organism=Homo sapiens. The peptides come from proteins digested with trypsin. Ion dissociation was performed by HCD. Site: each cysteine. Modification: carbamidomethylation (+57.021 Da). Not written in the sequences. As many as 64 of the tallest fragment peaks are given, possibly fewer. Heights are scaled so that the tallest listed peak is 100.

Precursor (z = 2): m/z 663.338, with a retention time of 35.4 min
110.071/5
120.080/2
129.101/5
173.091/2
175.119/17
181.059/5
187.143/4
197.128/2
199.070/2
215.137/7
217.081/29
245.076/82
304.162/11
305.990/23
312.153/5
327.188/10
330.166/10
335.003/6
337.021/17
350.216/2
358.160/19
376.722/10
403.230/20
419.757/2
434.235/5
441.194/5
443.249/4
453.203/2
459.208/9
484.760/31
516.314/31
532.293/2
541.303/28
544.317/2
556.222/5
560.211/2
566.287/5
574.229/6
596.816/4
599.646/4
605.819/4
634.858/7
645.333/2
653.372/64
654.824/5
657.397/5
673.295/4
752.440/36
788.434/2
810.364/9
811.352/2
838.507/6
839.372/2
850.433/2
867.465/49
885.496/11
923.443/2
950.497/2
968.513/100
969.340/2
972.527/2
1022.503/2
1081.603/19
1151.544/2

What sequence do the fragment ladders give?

The precursor ion (m/z 663.338, charge 2+) has a neutral mass of 1324.661 Da.

y-ion ladder, read starting at the C-terminus, from H2O plus a proton (19.018):
y1 175.119: +156.101 = R
y2 304.162: +129.043 = E
y3 403.230: +99.068 = V
y4 516.314: +113.084 = L/I
y5 653.372: +137.058 = H
y6 752.440: +99.068 = V
y7 867.465: +115.025 = D
y8 968.513: +101.048 = T
y9 1081.603: +113.090 = L/I
Beyond the last y ion, up to the whole peptide (MH+): 244.07 = a gap that may be D + E (this step gives no order)

b ions: N-terminus first, starting mass one proton (1.007):
b2 245.076: +244.069 = a gap that may be D + E, or M(+15.99) + P (this step gives no order)
b3 358.160: +113.084 = L/I
b4 459.208: +101.048 = T
b5 574.229: +115.021 = D
b6 673.295: +99.066 = V
b7 810.364: +137.069 = H
b8 923.443: +113.079 = L/I
b9 1022.503: +99.060 = V
b10 1151.544: +129.041 = E
Delta (MH+ - H2O - last b): 156.11 = R

Partial sequence: <gap 244.069>LTDVHLVER. L stands for leucine or isoleucine, which have the same mass.

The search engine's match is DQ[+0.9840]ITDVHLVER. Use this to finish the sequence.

DQ[+0.9840] accounts for the 244.069 gap (calc. 244.070).
Total: 1324.662 Da calculated, 1324.661 Da from the precursor.

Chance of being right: 0.99
Marked peaks: imm H at 110.071; y(1)+ at 175.119; int(IT-CO) at 187.143; int(IT-H2O) at 197.128; int(IT) at 215.137; a(2)+ at 217.081; b(2)+ at 245.076; y(2)+ at 304.162; y(5)++ at 327.188; a(3)+ at 330.166; int(VHL) at 350.216; b(3)+ at 358.160; y(6)++ at 376.722; y(3)+ at 403.230; y(7)++ at 434.235; b(4)-H2O+ at 441.194; b(4)+ at 459.208; y(8)++ at 484.760; y(4)+ at 516.314; y(9)-H2O++ at 532.293; y(9)++ at 541.303; b(5)-H2O+ at 556.222; b(5)+ at 574.229; y(10)-H2O++ at 596.816; y(10)++ at 605.819; y(5)+ at 653.372; precursor-NH3++ at 654.824; b(6)+ at 673.295; y(6)+ at 752.440; b(7)+ at 810.364; y(7)-NH3+ at 850.433; y(7)+ at 867.465; b(8)+ at 923.443; y(8)-H2O+ at 950.497; y(8)+ at 968.513; b(9)+ at 1022.503; y(9)+ at 1081.603; b(10)+ at 1151.544